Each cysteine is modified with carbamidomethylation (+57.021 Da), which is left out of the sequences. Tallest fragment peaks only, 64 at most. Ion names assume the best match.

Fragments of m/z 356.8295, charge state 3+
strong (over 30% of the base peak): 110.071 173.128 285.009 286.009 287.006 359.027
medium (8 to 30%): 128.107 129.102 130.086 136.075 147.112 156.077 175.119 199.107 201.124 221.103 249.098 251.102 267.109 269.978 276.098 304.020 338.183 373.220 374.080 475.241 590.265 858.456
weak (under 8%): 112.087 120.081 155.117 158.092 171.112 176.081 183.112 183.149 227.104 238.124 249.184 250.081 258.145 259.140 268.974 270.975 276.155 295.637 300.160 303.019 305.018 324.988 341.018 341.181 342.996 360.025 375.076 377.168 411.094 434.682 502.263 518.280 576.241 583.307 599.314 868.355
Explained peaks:
175.12,y1 +R
338.18,y2 +Y
475.24,y3 +H
238.12,y3++
590.27,y4 +D
295.64,y4++
377.17,y5++ +Y
868.36,y6 +D
434.68,y6++
201.12,b2 +TV
158.09,y1-NH3
183.11,b2-H2O
173.13,a2
110.07,imm. H
112.09,imm. R-NH3
136.08,imm. Y
Peptide call: TVDYDHYR (confidence 0.99)
Modifications: none
Theoretical neutral mass: 1067.4672 Da
Explained intensity: 26%
Order taken from the database: T1-V2

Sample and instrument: Protease used: trypsin. Spectra were acquired by HCD fragmentation; the instrument was Q Exactive.